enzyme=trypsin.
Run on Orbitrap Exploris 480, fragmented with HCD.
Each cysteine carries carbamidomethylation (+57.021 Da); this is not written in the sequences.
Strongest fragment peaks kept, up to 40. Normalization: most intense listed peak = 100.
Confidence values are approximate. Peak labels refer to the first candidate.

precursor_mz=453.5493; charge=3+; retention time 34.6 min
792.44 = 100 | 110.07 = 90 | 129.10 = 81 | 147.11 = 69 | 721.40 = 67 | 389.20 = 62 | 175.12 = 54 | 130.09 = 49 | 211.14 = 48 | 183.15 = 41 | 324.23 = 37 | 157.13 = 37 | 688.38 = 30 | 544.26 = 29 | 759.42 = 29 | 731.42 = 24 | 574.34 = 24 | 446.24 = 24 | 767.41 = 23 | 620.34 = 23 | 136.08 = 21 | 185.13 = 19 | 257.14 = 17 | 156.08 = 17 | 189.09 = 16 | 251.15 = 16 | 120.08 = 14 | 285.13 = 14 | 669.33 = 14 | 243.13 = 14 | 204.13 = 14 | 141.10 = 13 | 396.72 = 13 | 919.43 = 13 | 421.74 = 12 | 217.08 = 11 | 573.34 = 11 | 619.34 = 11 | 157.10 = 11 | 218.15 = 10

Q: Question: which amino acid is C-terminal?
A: It is lysine (K).

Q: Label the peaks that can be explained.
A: y1 (147.11), y2 (204.13), y6 (669.33), y8 (919.43), y10^2+ (544.26), b2 (157.10), y1-NH3 (130.09), a2 (129.10), imm. H (110.07), imm. Y (136.08)

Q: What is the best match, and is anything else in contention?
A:
1) VGDPASYHEAQGK: very strong

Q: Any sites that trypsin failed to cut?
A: No, none.

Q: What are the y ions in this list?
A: y1, y2, y6, y8 and y10.

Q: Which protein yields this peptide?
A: Adenosylcobinamide amidohydrolase (GQ588_01730, A0A857DE01), residues 123 to 135.

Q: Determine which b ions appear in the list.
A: b2.